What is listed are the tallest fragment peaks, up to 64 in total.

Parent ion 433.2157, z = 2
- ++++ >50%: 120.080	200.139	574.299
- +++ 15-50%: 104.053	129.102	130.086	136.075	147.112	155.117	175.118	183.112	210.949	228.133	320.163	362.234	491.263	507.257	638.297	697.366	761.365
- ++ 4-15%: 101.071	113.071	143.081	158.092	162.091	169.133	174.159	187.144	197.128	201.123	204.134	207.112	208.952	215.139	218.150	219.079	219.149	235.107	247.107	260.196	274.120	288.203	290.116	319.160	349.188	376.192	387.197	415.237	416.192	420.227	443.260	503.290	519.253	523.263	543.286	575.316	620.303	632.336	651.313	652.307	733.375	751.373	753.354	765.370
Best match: NLM(ox)AAMAK
ID confidence: 0.99
Could also be: none in contention
Monoisotopic mass: 864.4197 Da
Precursor mass error: -3.3 ppm
Backbone bonds with an ion: 7 of 7
Source protein: Sec translocon accessory complex subunit YajC (VC_0742, Q9KTY8)
Species: Vibrio cholerae
Stretches of unproven order: none
Fragment ions:
m/z 147.112: y1
m/z 218.150: y2
m/z 349.188: y3
m/z 420.227: y4
m/z 491.263: y5
m/z 638.297: y6
m/z 751.373: y7
m/z 376.192: y7^2+
m/z 228.133: b2
m/z 129.102: y1-H2O
m/z 130.086: y1-NH3
m/z 201.123: y2-NH3
m/z 574.299: y6-CH4SO
m/z 200.139: a2
m/z 274.120: AAM internal
m/z 290.116: M(ox)AA internal
m/z 104.053: Imm-M

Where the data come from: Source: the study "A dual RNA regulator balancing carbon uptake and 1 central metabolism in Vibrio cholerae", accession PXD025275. The sample comes from Vibrio cholerae O1 biovar El Tor str. N16961. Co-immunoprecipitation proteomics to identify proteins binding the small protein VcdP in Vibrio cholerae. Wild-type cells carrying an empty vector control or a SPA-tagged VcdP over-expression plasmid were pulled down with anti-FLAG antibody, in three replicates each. Recorded for this sample: material: cell lysate immunoprecipitate; genotype: wild type with empty vector control; treatment: anti-FLAG pull-down; medium: LB; time: mid-log phase. The proteins were cleaved with trypsin. The fragmentation method was HCD, and the measurements were made on Q Exactive Plus.